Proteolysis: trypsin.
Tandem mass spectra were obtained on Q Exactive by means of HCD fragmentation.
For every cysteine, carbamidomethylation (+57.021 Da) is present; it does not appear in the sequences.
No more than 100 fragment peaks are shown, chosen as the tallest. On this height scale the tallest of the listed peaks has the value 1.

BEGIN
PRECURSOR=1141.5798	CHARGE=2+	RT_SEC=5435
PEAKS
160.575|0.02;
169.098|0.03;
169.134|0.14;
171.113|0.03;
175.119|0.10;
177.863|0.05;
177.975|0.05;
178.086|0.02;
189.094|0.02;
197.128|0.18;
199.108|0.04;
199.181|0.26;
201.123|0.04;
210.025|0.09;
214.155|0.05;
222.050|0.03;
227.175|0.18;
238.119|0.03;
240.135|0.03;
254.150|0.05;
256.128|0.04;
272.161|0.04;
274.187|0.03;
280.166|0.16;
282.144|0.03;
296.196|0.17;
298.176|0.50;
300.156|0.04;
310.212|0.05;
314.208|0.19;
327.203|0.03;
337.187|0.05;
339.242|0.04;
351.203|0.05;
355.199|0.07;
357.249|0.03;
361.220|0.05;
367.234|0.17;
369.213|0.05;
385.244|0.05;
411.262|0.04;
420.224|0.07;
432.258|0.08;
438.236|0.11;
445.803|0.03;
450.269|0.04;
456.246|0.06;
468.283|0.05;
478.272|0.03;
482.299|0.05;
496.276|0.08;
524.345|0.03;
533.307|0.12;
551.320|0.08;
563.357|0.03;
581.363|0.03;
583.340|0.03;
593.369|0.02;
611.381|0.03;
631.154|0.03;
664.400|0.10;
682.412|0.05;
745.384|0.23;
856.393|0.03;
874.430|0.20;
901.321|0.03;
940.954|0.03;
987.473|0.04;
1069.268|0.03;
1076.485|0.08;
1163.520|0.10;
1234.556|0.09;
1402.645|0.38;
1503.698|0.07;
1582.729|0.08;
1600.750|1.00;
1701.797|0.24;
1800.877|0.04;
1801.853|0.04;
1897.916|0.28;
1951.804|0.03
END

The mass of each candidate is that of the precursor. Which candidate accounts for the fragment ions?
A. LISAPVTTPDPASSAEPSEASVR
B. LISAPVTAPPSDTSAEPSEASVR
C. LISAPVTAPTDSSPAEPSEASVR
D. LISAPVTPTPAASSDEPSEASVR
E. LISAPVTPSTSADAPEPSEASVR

Answer D: LISAPVTPTPAASSDEPSEASVR. b and y ion matches: 17 for A, 16 for B, 16 for C, 21 for D and 17 for E.

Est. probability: 99%
Ions assigned: 175.12: y1; 274.19: y2; 361.22: y3; 432.26: y4; 745.38: y7; 874.43: y8; 1076.49: y10; 1163.52: y11; 1234.56: y12; 1402.65: y14; 1503.70: y15; 1600.75: y16; 1701.80: y17; 1800.88: y18; 1897.92: y19; 227.18: b2; 314.21: b3; 385.24: b4; 482.30: b5; 581.36: b6; 682.41: b7; 1582.73: y16-H2O; 940.95: y19-NH3++; 296.20: b3-H2O; 367.23: b4-H2O; 563.36: b6-H2O; 664.40: b7-H2O; 199.18: a2; 357.25: a4; 169.10: internal AP; 169.13: internal PV-CO; 171.11: internal TP-CO; 197.13: internal PV; 199.11: internal TP; 201.12: internal IS; 238.12: internal SAP-H2O; 240.14: internal PAA; 254.15: internal ISA-H2O; 256.13: internal SAP; 272.16: internal ISA; 280.17: internal PVT-H2O; 282.14: internal TPT-H2O; 298.18: internal PVT; 300.16: internal TPT; 355.20: internal SAPV; 369.21: internal ISAP; 438.24: internal PTPAA; 496.28: internal PVTPT